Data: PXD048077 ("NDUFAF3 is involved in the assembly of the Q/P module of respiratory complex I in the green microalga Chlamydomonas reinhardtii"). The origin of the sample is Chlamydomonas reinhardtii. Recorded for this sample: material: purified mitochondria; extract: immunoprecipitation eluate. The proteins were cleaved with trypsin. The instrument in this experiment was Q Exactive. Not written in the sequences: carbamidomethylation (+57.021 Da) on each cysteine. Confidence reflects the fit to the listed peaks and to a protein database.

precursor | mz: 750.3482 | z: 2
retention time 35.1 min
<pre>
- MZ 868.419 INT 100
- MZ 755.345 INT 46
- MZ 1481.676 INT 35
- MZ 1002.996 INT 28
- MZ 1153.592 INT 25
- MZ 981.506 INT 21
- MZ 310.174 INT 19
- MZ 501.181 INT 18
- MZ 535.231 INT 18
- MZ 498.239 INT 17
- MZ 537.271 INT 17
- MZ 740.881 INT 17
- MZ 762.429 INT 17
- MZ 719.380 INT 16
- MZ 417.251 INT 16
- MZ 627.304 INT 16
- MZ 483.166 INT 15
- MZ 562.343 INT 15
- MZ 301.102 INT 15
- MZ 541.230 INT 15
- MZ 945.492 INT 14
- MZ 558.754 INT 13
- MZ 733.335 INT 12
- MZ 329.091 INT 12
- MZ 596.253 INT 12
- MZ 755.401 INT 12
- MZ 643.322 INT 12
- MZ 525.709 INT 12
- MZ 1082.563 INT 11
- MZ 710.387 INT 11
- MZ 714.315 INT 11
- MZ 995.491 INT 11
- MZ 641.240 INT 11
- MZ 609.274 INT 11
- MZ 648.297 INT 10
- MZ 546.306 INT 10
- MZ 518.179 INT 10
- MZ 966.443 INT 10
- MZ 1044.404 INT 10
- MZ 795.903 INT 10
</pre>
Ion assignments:
ion	m/z
y2	310.17
b3-H2O	329.09
y4	498.24
b5-H2O	501.18
y5-NH3	609.27
y11-H2O++	648.30
y6	755.35
y7	868.42
y8	981.51
y9	1082.56
y10	1153.59
Peptide matches:
1. EGCATIIEQGMYK (firm)
Elemental formula: C63H102N16O22S2
Error: +1.5 ppm
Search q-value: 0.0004
Source protein: Pherophorin domain-containing protein (CHLRE_10g452250v5, A8I011)
Residues: 45-57
Species: Chlamydomonas reinhardtii
Neutral mass: 1498.682 Da